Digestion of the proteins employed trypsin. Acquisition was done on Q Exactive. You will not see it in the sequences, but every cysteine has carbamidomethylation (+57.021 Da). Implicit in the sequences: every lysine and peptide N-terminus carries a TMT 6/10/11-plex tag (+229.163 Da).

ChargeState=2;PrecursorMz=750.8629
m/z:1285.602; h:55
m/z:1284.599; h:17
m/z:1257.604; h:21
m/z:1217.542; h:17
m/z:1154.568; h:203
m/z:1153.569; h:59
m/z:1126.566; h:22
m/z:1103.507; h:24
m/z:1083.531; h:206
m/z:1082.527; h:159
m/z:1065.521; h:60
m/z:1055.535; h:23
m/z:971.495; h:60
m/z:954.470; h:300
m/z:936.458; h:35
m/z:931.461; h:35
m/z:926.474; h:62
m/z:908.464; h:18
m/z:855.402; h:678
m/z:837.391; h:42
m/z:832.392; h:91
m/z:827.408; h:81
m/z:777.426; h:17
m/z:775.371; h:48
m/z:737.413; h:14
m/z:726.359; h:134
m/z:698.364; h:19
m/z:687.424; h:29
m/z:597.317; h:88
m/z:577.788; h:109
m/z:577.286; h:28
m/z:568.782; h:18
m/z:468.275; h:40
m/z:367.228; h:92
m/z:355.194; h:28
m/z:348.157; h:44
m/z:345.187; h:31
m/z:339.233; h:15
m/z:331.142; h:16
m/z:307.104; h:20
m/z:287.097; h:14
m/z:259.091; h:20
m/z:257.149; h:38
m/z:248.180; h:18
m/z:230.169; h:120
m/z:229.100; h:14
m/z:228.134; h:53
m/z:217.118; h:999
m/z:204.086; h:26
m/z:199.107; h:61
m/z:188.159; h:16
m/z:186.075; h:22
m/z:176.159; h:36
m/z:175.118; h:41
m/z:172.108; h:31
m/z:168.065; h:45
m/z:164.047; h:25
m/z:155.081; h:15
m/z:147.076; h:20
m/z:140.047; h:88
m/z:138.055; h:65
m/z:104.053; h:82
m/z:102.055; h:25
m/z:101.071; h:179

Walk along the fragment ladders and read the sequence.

Since the precursor at m/z 750.8629 has charge 2+, its neutral mass is 1499.711 Da.

In the b series, reading runs from the N-terminus and begins at a proton (1.007):
b1 367.228: +366.221 = H with the terminal +229.16
b2 468.275: +101.047 = T
b3 597.317: +129.042 = E
b4 726.359: +129.042 = E
b5 855.402: +129.043 = E
b6 954.470: +99.068 = V
b7 1082.527: +128.057 = Q
b8 1153.569: +71.042 = A
b9 1284.599: +131.030 = M
From the last b ion to the whole peptide (MH+, less water): 198.11 = a gap that could be P + T

These singly charged ions give only part of the sequence: HTEEEVQAM<gap 198.11>.

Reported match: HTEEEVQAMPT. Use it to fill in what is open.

- PT: calculated 198.100, observed 198.11
Total: 1499.713 Da calculated, 1499.711 Da from the precursor.

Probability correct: 99%
Assigned peaks: y2 at 217.12; b5 at 855.40; b6 at 954.47; b7 M+1 at 1083.53; imm Q at 101.07; b7 at 1082.53; b4 at 726.36; intact tag at 230.17; b1 at 367.23; b3 at 597.32; imm M at 104.05; a5 at 827.41; a6 at 926.47; y2-H2O at 199.11; b8 at 1153.57; int(VQ) at 228.13; y3 at 348.16; b5-H2O at 837.39; b2 at 468.28; b6-H2O at 936.46; b8++ at 577.29; y1-H2O at 102.06; int(EE) at 259.09; a4 at 698.36; b9 at 1284.60; int(QAM) at 331.14; a1 at 339.23; int(MP) at 229.10